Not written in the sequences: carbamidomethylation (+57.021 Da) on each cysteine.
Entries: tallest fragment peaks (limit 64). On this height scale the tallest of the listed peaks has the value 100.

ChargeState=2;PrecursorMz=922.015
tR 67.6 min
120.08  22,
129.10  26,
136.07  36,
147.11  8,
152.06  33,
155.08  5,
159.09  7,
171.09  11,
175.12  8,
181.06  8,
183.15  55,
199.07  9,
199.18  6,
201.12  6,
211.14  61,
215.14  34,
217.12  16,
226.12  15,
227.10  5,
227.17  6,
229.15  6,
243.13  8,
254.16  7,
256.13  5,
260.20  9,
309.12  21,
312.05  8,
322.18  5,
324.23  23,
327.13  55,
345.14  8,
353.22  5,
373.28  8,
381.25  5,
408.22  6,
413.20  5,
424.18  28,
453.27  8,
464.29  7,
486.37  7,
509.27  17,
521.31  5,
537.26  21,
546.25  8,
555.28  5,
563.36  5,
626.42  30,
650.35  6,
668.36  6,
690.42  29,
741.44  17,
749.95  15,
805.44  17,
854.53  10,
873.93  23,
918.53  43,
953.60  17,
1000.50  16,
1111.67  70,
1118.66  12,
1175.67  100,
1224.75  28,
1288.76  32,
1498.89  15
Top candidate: ESQPLLGTVIDGM[Oxidation]LLLK
Posterior probability: 99%
Mods: oxidation on M13; Molecular formula: C82H143N19O26S; Share of listed intensity explained: 57%; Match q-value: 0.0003; Species: Homo sapiens
Peaks accounted for:
129.10,y1-H2O
147.11,y1
199.07,b2-H2O
260.20,y2
324.23,internal PLL
327.13,b3-H2O
345.14,b3
373.28,y3
381.25,internal PLLG
424.18,b4-H2O
486.37,y4
537.26,b5-H2O
555.28,b5
626.42,y6-CH4SO
650.35,b6-H2O
668.36,b6
690.42,y6
741.44,y14-NH3^2+
749.95,y14^2+
805.44,y7
854.53,y8-CH4SO
918.53,y8
953.60,y9-CH4SO
1111.67,y11-CH4SO
1118.66,y10
1175.67,y11
1224.75,y12-CH4SO
1288.76,y12
1498.89,y14

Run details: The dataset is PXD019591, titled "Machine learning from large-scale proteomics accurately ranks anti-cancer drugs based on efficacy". Source organism: Homo sapiens. Proteins were subjected to digestion with trypsin. Instrument: Q Exactive Plus.